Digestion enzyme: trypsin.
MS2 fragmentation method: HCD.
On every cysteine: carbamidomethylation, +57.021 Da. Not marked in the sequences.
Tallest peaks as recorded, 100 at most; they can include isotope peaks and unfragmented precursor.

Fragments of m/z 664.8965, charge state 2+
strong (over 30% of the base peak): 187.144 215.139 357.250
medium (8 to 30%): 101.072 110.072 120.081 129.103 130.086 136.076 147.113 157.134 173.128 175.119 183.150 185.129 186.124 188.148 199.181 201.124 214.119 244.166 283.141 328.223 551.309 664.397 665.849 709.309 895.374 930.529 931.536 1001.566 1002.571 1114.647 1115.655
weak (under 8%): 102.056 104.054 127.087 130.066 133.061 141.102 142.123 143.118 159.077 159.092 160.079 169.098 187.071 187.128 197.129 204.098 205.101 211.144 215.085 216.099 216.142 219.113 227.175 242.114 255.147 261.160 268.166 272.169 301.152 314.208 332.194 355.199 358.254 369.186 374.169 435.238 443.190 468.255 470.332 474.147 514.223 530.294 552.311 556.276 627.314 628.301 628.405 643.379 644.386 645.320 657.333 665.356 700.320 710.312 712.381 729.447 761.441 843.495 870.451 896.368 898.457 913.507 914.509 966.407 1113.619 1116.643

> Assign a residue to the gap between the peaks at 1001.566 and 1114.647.
Spacing 113.081 -> leucine or isoleucine (L/I), residue mass 113.084.

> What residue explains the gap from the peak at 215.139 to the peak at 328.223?
A difference of 113.084 is observed; it matches leucine or isoleucine (L/I), residue mass 113.084.

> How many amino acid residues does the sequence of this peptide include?
The peptide has 13 residues.

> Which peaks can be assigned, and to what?
y1-H2O: 129.103
y1-NH3: 130.086
y1: 147.113
a2: 187.144
a2 13C: 188.148
b2-H2O: 197.129
b2: 215.139
b2 13C: 216.142
b3: 328.223
y3: 357.250
y3 13C: 358.254
ASNT internal: 374.169
y4: 470.332
y6: 628.405
y7: 729.447
y8: 843.495
y9-NH3: 913.507
y9-NH3 13C: 914.509
y9: 930.529
y9 13C: 931.536
y10: 1001.566
y10 13C: 1002.571
y11: 1114.647
y11 13C: 1115.655

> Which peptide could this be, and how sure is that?
1) TIIASNTSALPIK | 0.99